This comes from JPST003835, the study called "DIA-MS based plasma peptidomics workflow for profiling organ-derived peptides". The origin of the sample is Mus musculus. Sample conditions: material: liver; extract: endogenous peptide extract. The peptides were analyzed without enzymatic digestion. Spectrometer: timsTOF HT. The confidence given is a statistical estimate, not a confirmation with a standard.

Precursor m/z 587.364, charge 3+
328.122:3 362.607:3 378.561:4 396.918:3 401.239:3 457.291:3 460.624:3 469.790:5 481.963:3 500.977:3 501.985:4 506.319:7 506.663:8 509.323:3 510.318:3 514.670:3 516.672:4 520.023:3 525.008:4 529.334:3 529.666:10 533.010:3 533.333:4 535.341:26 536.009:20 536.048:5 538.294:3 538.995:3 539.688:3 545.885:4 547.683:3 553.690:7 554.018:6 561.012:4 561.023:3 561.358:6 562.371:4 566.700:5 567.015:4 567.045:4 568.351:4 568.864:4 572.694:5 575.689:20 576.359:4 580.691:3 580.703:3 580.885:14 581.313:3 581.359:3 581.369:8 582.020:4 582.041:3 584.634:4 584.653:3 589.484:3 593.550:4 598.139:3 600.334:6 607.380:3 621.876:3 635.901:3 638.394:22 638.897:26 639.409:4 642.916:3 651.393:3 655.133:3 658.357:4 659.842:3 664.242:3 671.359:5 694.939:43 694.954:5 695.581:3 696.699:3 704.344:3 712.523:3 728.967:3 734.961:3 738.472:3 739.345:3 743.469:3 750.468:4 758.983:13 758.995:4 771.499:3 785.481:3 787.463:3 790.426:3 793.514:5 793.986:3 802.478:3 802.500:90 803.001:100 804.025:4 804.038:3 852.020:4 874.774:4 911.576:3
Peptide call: GVSKLDILYRRLLLT
P(correct): 99%
Other possibilities: -
Chemical formula: C81H142N22O21; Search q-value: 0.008; Taxon: Mus musculus; Residues whose order the peaks leave open: I7-R11, L12-T15
Peak identities: 580.885 y9^2+, 581.359 precursor-H2O^3+, 600.334 b6, 638.394 y10^2+, 638.897 y10^2+ isotope, 651.393 b11^2+, 694.939 y11^2+, 750.468 y12-NH3^2+, 758.983 y12^2+, 793.986 y13-NH3^2+, 802.500 y13^2+, 803.001 y13^2+ isotope, 852.020 y14^2+